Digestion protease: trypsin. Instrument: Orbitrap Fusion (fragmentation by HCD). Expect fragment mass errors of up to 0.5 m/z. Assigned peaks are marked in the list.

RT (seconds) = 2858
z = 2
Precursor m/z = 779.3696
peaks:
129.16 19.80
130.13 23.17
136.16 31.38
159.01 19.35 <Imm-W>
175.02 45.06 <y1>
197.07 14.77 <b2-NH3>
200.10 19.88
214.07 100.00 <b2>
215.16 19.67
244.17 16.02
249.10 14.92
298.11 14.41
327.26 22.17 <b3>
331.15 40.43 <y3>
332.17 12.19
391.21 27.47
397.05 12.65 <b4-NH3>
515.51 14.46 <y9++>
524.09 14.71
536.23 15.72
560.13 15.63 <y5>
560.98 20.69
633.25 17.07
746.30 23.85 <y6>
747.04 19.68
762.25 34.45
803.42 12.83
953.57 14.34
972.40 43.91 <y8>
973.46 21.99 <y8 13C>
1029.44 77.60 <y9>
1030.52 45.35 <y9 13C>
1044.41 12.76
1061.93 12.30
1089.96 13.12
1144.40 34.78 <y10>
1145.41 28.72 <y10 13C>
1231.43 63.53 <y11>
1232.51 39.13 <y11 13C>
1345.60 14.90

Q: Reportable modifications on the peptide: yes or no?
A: Negative.

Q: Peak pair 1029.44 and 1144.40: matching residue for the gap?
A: Taking the difference yields 114.96, in agreement with aspartate (D), residue mass 115.03.

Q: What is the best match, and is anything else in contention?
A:
- VNLSDGPEWNDGVR: secure

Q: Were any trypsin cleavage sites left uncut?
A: No site was missed.

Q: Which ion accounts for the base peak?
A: What appears at m/z 214.07 is b2, namely the first 2 residues (VN), charge 1+.

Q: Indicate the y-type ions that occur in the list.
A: y1, y3, y5, y6, y8, y9, y10 and y11.

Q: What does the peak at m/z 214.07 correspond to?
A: For m/z 214.07, the assignment is b2: the first 2 residues (VN), charge 1+.